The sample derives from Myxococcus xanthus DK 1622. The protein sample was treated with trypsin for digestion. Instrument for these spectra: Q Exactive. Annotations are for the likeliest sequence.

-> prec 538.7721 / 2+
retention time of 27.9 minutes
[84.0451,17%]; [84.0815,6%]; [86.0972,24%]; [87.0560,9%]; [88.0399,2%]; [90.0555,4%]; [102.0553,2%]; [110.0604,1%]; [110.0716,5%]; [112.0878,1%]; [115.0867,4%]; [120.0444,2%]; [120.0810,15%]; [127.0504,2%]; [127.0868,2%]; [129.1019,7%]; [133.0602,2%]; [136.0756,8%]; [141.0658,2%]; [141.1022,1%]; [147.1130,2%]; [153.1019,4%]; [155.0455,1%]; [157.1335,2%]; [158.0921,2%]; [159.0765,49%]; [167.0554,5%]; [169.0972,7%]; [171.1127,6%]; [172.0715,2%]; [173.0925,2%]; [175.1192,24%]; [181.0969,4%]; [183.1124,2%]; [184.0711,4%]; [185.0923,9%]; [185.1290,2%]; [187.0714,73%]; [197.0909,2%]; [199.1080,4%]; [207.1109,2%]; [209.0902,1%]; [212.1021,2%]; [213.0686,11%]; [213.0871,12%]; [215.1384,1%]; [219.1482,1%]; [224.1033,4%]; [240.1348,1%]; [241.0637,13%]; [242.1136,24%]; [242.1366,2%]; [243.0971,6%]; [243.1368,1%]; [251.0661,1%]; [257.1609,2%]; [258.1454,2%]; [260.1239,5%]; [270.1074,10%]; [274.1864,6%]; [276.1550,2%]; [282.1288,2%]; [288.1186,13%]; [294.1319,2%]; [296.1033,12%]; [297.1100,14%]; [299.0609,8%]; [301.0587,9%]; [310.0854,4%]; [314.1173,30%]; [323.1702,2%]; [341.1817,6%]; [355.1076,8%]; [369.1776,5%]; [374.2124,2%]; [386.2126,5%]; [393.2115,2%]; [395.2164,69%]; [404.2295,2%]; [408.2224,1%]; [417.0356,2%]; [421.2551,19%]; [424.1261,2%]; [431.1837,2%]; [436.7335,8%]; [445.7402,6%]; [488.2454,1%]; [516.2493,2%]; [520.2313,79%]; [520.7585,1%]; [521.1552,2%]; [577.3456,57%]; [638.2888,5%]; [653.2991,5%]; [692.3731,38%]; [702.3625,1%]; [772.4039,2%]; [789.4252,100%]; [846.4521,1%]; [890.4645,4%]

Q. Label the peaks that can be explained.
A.
  175.1192 y1 +R
  274.1864 y2 +V
  421.2551 y3 +F
  577.3456 y5 +GV
  692.3731 y6 +D
  789.4252 y7 +P
  395.2164 y7++
  890.4645 y8 +T
  445.7402 y8++
  187.0714 b2 +DA
  288.1186 b3 +T
  158.0921 y1-NH3
  257.1609 y2-NH3
  404.2295 y3-NH3
  772.4039 y7-NH3
  386.2126 y7-H2O++
  436.7335 y8-H2O++
  270.1074 b3-H2O
  88.0399 a1
  159.0765 a2
  260.1239 a3
  171.1127 internal-TP-CO
  173.0925 internal-AT
  181.0969 internal-TP-H2O
  185.0923 internal-PD-CO
  199.1080 internal-TP
  213.0871 internal-PD
  369.1776 internal-PDGV
  516.2493 internal-PDGVF
  112.0878 imm(R-NH3)
  120.0810 imm(F)

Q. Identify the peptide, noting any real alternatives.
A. DATPDGVFVR
Est. probability: 99%
Next best: n/a

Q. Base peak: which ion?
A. m/z: 789.4252 | Ion: y7 | Description: the last 7 residues (PDGVFVR), charge 1+

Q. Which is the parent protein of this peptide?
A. Lipoprotein (MXAN_3992, Q1D5A1), residues 296 to 305.

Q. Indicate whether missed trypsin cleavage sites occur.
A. Zero missed sites.

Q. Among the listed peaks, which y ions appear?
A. y1, y2, y3, y5, y6, y7 and y8.